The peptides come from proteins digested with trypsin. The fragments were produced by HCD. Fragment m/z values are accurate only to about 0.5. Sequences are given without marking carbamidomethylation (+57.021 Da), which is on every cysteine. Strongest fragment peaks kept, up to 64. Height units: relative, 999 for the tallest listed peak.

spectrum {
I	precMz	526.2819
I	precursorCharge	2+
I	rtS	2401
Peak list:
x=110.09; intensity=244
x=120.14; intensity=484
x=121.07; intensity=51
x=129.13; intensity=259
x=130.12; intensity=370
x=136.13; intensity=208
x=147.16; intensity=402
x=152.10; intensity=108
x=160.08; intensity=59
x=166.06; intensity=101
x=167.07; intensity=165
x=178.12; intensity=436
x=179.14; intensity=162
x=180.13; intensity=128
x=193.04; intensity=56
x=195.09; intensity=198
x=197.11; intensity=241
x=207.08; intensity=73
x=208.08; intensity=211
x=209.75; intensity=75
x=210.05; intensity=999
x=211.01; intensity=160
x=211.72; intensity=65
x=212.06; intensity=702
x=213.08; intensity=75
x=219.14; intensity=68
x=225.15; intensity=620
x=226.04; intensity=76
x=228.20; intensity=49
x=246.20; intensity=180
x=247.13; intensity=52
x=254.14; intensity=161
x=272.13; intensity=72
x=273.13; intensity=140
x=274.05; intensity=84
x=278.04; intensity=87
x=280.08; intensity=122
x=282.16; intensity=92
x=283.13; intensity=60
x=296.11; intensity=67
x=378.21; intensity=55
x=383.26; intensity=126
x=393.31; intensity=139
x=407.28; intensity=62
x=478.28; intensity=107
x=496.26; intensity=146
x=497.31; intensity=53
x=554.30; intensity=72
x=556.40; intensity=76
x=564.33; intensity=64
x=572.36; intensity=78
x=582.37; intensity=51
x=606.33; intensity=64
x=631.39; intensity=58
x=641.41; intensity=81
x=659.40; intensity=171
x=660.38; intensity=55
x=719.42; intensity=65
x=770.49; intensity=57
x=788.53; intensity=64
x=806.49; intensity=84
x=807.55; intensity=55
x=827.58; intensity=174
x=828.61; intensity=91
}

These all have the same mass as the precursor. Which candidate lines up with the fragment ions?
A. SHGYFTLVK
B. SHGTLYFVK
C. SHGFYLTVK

Candidate B. Looking at matched b and y ions, we get 7 for A, 12 for B and 7 for C.

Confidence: 99%
Fragment ions:
immonium H: 110.09
immonium F: 120.14
y1-H2O+: 129.13
y1-NH3+: 130.12
immonium Y: 136.13
y1+: 147.16
a2+: 197.11
b2-H2O+: 207.08
b2+: 225.15
y2-H2O+: 228.20
y2+: 246.20
a3+: 254.14
b3+: 282.16
b4+: 383.26
y3+: 393.31
b5-H2O+: 478.28
b5+: 496.26
b5+ 13C: 497.31
y4+: 556.40
a6+: 631.39
b6-H2O+: 641.41
b6+: 659.40
b6+ 13C: 660.38
y6+: 770.49
b7-H2O+: 788.53
b7+: 806.49
b7+ 13C: 807.55
y7+: 827.58
y7+ 13C: 828.61